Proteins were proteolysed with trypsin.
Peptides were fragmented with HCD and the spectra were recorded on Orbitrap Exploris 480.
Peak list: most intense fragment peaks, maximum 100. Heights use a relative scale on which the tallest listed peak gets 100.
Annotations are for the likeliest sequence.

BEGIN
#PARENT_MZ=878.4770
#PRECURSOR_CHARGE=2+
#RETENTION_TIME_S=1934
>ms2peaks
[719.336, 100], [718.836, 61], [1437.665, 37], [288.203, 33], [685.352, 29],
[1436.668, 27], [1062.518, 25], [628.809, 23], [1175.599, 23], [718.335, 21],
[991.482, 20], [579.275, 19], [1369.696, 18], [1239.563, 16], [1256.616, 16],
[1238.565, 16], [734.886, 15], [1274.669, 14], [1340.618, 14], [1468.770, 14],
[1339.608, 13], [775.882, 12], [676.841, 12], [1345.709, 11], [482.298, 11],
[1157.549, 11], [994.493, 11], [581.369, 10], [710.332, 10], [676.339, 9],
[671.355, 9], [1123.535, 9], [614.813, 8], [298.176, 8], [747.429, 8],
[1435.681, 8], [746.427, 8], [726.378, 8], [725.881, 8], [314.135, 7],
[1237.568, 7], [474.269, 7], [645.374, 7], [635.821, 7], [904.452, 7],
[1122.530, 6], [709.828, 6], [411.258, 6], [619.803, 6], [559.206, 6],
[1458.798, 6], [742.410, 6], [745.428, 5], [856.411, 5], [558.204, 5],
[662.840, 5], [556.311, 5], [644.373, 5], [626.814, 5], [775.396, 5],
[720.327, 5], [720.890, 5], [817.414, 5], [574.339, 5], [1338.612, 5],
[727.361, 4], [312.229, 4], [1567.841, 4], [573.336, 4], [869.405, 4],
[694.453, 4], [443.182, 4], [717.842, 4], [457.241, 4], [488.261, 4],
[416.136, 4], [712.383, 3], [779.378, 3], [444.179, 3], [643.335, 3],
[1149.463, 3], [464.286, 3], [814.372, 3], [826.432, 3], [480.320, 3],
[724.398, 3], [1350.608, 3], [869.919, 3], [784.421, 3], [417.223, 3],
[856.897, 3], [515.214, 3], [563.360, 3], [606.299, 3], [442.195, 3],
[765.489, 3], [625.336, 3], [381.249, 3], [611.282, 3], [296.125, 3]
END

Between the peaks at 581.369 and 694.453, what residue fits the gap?
The two peaks differ by 113.084; this matches leucine or isoleucine (L/I), residue mass 113.084.

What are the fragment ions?
417.22 y3 +NQR | 488.26 y4 +A | 817.41 y7 +SEI | 904.45 y8 +S | 991.48 y9 +S | 1062.52 y10 +A | 1175.60 y11 +L | 1274.67 y12 +V | 1345.71 y13 +A | 1458.80 y14 +L | 298.18 b3 +TPV | 411.26 b4 +L | 482.30 b5 +A | 581.37 b6 +V | 694.45 b7 +L | 765.49 b8 +A | 712.38 y6-H2O | 720.89 y14-H2O^2+ | 464.29 b5-H2O | 563.36 b6-H2O

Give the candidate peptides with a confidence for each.
TPVLAVLASSSEIANQR
Confidence: highly likely
Looks chimeric with: VKEAQSVNEGDVLVVLG, charge 2, m/z 878.48; its peaks: 556.31 b5 | 742.41 b7 | 1157.55 b11 | 1256.62 b12 | 1369.70 b13 | 1468.77 b14 | 1567.84 b15